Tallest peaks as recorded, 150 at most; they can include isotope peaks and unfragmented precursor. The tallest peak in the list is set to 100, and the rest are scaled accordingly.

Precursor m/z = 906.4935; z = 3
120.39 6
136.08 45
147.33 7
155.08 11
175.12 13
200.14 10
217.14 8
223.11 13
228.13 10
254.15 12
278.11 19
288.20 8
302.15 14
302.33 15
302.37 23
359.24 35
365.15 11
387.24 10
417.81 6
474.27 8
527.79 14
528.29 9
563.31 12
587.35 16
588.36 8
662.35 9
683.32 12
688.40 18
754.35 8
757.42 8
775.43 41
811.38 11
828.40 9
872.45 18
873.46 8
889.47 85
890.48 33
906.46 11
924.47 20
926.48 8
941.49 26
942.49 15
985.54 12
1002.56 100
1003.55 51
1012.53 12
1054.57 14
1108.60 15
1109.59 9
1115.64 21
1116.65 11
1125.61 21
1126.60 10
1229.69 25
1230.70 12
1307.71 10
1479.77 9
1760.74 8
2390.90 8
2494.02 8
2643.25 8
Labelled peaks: 1002.56 y9; 889.47 y8; 136.08 imm. Y; 775.43 y7; 359.24 y3; 890.48 y8+i; 941.49 b10; 1229.69 y11; 1125.61 b12; 1115.64 y10; 924.47 b10-17; 278.11 internal YN; 872.45 y8-17; 688.40 y6; 587.35 y5; 942.49 b10+i; 1108.60 b12-17; 302.15 b3; 1054.57 b11; 175.12 y1; 683.32 b7-17; 985.54 y9-17; 1230.70 y11+i; 155.08 b2; 1116.65 y10+i; 811.38 b9-17; 365.15 internal SYN; 1307.71 b14-18; 228.13 internal NI; 200.14 internal NI-28; 828.40 b9; 1109.59 b12-17+i; 1479.77 y13; 288.20 y2; 757.42 y7-18; 754.35 b8-17; 474.27 y4; 873.46 y8-17+i; 588.36 y5+i
Assignment: GPFLGNNAGILALSYNIINSTIDALR, probability 99%
Calculated mass: 2716.4548 Da
Error: +1.4 ppm
Bonds covered: 18 of 25
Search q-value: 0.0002
Source protein: Mitochondrial import inner membrane translocase subunit TIM23 (TIM23, P32897)
Location: 145-170
Protein's organism: Saccharomyces cerevisiae
Observed mass: 2716.459 Da
Residues whose order the peaks leave open: G1-P2, L4-G9, S14-Y15

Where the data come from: Taxon: Saccharomyces cerevisiae. The sample: material: isolated mitochondria; extract: digitonin-solubilised protein complexes, blue native gel slice; fraction: gel slice 113. Enzyme used for proteolysis: trypsin. MS/MS acquired on Orbitrap Exploris 480.